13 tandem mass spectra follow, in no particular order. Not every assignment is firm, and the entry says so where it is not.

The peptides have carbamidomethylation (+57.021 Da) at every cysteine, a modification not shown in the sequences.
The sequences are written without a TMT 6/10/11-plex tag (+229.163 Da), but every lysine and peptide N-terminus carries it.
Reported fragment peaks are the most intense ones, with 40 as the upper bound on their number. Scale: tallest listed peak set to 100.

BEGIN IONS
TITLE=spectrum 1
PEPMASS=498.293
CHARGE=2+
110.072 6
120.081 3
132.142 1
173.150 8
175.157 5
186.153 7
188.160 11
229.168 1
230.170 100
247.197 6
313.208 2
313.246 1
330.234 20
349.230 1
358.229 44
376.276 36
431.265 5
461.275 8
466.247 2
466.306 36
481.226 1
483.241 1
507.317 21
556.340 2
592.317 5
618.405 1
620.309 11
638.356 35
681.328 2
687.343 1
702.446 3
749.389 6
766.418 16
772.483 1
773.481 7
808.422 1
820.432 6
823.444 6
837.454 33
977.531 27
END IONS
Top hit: unidentified
Precursor neutral mass: 994.571 Da

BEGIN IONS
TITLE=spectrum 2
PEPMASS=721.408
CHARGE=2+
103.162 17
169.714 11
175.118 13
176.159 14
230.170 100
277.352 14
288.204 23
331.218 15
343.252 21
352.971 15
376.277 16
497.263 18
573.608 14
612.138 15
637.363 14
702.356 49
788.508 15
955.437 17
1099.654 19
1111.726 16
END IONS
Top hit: unidentified
Precursor neutral mass: 1440.801 Da

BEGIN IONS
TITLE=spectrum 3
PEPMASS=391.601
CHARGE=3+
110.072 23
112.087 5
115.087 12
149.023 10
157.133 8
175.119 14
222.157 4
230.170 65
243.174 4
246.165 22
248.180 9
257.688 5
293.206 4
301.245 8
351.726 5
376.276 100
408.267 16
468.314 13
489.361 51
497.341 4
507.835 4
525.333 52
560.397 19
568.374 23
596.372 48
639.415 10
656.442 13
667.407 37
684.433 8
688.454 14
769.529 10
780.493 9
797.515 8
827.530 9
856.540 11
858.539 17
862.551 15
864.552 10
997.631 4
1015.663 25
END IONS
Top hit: VRGAALK - favoured
Precursor neutral mass: 1171.781 Da
Ions assigned: 376.276 -> y1, 489.361 -> y2, 560.397 -> y3, 688.454 -> y5, 243.174 -> b2^2, 684.433 -> b5, 797.515 -> b6, 827.530 -> y6-NH3, 468.314 -> b2-NH3, 525.333 -> b3-NH3, 596.372 -> b4-NH3, 667.407 -> b5-NH3, 780.493 -> b6-NH3, 301.245 -> a1, 656.442 -> a5, 769.529 -> a6, 112.087 -> immonium R-NH3, 230.170 -> tag ion

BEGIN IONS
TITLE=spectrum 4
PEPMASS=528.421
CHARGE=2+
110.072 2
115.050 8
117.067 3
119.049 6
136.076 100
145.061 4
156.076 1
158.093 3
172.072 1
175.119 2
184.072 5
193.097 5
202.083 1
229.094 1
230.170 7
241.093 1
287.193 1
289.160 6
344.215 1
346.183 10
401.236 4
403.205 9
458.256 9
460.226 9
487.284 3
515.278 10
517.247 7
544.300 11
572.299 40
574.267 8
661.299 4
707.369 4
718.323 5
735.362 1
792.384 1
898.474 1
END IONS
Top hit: unknown
Precursor neutral mass: 1054.827 Da

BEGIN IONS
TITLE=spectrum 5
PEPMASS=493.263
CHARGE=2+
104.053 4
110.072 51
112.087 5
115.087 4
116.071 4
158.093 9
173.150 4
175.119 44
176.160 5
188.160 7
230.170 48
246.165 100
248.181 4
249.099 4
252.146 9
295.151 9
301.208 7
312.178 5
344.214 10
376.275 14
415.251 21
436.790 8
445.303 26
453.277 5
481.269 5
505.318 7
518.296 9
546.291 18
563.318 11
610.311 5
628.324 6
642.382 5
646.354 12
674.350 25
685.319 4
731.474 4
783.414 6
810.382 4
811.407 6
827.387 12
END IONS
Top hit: no reliable match
Precursor neutral mass: 984.511 Da

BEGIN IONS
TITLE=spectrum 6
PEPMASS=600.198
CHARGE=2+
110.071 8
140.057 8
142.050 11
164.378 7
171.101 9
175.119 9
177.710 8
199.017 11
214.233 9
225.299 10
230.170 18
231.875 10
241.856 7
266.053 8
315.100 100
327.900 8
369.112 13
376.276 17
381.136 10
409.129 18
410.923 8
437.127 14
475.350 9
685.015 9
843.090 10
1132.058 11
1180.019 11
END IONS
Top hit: not identified
Precursor neutral mass: 1198.381 Da

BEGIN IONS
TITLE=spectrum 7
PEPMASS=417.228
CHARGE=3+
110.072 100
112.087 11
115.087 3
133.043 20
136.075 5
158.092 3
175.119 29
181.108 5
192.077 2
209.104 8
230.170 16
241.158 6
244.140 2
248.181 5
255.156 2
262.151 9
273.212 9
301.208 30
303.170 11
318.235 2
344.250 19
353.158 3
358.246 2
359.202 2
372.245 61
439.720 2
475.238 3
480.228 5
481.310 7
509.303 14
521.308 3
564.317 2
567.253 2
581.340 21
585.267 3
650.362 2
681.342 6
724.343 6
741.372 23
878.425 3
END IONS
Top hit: unknown
Precursor neutral mass: 1248.662 Da

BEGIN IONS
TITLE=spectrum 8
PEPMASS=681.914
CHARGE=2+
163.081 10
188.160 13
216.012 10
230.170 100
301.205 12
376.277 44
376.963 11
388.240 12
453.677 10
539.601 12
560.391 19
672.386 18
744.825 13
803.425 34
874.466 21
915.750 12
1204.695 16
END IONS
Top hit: ASGQVMALK - probable
Monoisotopic mass: 1361.8107 Da
Cleavages seen: 6 of 8
Protein match: Dual specificity testis-specific protein kinase 2 (TESK2, Q96S53)
Precursor neutral mass: 1361.813 Da
Ions assigned: 376.277 -> y1, 560.391 -> y3, 301.205 -> b1, 388.240 -> b2, 672.386 -> b5, 803.425 -> b6, 874.466 -> b7, 230.170 -> tag ion

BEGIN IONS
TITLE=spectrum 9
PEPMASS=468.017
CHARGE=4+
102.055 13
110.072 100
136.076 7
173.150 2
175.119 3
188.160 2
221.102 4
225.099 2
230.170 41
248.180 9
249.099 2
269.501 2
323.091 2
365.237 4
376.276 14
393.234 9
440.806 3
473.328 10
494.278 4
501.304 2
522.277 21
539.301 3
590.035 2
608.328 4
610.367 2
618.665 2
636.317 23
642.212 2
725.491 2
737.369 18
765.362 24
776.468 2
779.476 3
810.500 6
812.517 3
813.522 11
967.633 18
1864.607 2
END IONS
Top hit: YENEHSFKK - probable
Monoisotopic mass: 1868.0401 Da
Cleavages seen: 7 of 8
Protein match: Keratin, type I cytoskeletal 23 (KRT23, Q9C075)
Precursor neutral mass: 1868.039 Da
Ions assigned: 376.276 -> y1, 440.806 -> y3^2, 967.633 -> y4, 393.234 -> b1, 522.277 -> b2, 636.317 -> b3, 765.362 -> b4, 365.237 -> a1, 494.278 -> a2, 608.328 -> a3, 737.369 -> a4, 225.099 -> int. HS, 102.055 -> immonium E, 110.072 -> immonium H, 136.076 -> immonium Y, 230.170 -> tag ion

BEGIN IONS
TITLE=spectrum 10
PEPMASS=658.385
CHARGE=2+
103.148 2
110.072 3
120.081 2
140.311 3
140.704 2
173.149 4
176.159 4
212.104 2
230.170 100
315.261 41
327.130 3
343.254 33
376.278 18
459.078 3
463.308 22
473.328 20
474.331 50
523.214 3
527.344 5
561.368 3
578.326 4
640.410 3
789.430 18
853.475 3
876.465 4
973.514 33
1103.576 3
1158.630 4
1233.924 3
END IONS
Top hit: LPSPNDSK - probable
Monoisotopic mass: 1314.7549 Da
Cleavages seen: 6 of 7
Protein match: Receptor tyrosine-protein kinase erbB-4 (ERBB4, Q15303)
Precursor neutral mass: 1314.755 Da
Ions assigned: 376.278 -> y1, 463.308 -> y2, 578.326 -> y3, 789.430 -> y5, 876.465 -> y6, 973.514 -> y7, 343.254 -> b1, 527.344 -> b3, 853.475 -> b6, 315.261 -> a1, 212.104 -> int. PN, 327.130 -> int. PND, 230.170 -> tag ion

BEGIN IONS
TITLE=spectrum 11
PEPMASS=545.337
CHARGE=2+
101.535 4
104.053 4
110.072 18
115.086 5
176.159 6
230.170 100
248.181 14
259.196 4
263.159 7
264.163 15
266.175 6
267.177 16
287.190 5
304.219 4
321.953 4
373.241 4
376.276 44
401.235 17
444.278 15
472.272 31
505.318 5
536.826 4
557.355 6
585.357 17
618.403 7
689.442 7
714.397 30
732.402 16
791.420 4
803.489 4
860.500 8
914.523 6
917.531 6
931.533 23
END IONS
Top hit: GGGALEK - favoured
Precursor neutral mass: 1088.659 Da
Ions assigned: 376.276 -> y1, 505.318 -> y2, 618.403 -> y3, 689.442 -> y4, 803.489 -> y6, 287.190 -> b1, 401.235 -> b3, 472.272 -> b4, 585.357 -> b5, 714.397 -> b6, 259.196 -> a1, 373.241 -> a3, 444.278 -> a4, 536.826 -> parent-NH3^2, 230.170 -> tag ion

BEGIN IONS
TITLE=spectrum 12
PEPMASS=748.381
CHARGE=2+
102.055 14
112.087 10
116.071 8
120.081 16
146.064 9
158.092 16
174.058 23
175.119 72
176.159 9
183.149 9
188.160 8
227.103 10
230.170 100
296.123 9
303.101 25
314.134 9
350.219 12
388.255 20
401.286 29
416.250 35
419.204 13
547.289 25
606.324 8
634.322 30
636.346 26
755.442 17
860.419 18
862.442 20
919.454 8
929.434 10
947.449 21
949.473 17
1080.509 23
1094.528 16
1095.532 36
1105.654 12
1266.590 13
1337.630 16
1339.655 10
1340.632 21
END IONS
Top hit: WMSPESINFR - probable
Monoisotopic mass: 1494.7492 Da
Cleavages seen: 6 of 9
Protein match: Protein-tyrosine kinase 2-beta (PTK2B, Q14289)
Precursor neutral mass: 1494.747 Da
Ions assigned: 175.119 -> y1, 636.346 -> y5, 862.442 -> y7, 949.473 -> y8, 1080.509 -> y9, 416.250 -> b1, 547.289 -> b2, 634.322 -> b3, 860.419 -> b5, 947.449 -> b6, 158.092 -> y1-NH3, 419.204 -> y3-NH3, 929.434 -> b6-H2O, 388.255 -> a1, 606.324 -> a3, 919.454 -> a6, 227.103 -> int. PE, 296.123 -> int. SPE-H2O, 314.134 -> int. SPE, 102.055 -> immonium E, 112.087 -> immonium R-NH3, 120.081 -> immonium F, 230.170 -> tag ion

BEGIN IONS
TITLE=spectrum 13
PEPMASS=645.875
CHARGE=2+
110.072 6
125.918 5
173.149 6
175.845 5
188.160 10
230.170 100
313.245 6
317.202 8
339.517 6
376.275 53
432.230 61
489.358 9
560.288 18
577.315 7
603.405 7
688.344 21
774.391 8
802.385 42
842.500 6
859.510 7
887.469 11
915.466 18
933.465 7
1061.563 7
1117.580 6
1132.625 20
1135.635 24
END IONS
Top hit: SDQQNIK - probable
Monoisotopic mass: 1289.7345 Da
Cleavages seen: 6 of 6
Protein match: Angiopoietin-1 receptor (TEK, Q02763)
Precursor neutral mass: 1289.735 Da
Ions assigned: 376.275 -> y1, 489.358 -> y2, 603.405 -> y3, 859.510 -> y5, 317.202 -> b1, 432.230 -> b2, 560.288 -> b3, 688.344 -> b4, 802.385 -> b5, 915.466 -> b6, 842.500 -> y5-NH3, 774.391 -> a5, 230.170 -> tag ion

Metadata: Sample species: Homo sapiens. Kinobeads competition pull-down with PARP inhibitors (olaparib, talazoparib, niraparib) in a lysate mix of human cell lines and placenta, in a 9-point dose-response with TMT quantification. The aim is to find kinase off-targets of each inhibitor. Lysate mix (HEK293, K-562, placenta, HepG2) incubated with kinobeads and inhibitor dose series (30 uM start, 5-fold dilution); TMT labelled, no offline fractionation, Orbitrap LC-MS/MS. The protease here was trypsin.